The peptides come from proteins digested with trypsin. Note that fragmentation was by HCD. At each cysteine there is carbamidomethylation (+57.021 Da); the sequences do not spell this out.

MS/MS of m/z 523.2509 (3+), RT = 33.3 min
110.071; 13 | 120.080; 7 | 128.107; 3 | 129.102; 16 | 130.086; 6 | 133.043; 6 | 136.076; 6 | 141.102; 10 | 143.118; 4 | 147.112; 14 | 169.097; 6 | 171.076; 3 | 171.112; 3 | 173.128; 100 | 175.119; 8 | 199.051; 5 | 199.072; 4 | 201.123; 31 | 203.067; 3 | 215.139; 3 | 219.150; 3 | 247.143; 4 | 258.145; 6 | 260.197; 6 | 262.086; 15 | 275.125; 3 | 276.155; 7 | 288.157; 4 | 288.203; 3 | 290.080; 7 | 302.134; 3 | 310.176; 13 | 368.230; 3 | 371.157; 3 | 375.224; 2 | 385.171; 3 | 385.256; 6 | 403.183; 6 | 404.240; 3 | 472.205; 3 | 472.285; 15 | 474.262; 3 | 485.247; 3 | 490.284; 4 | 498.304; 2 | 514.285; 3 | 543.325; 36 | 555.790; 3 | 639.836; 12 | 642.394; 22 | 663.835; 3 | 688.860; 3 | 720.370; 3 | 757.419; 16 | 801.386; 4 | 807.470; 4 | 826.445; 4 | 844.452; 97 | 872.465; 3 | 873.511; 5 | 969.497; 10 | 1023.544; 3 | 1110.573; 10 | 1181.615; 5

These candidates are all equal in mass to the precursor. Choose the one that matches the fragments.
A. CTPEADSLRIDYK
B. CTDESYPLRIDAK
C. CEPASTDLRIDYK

Answer: C, CEPASTDLRIDYK.

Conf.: confident
Peaks accounted for: 129.102: y1-H2O, 262.086: a2, 147.112: y1, 310.176: y2, 639.836: y11++, 1110.573: y9, 290.080: b2, 136.076: Imm-Y, 133.043: a1, 130.086: y1-NH3, 1181.615: y10, 807.470: y6, 555.790: y9++, 404.240: y6++, 1023.544: y8
Probable co-eluting peptide: SISDVASPIR, charge 2, m/z 522.79; its peaks: 175.119: y1, 201.123: b2, 288.157: b3, 288.203: y2, 385.256: y3, 403.183: b4, 472.285: y4, 543.325: y5, 642.394: y6, 757.419: y7, 844.452: y8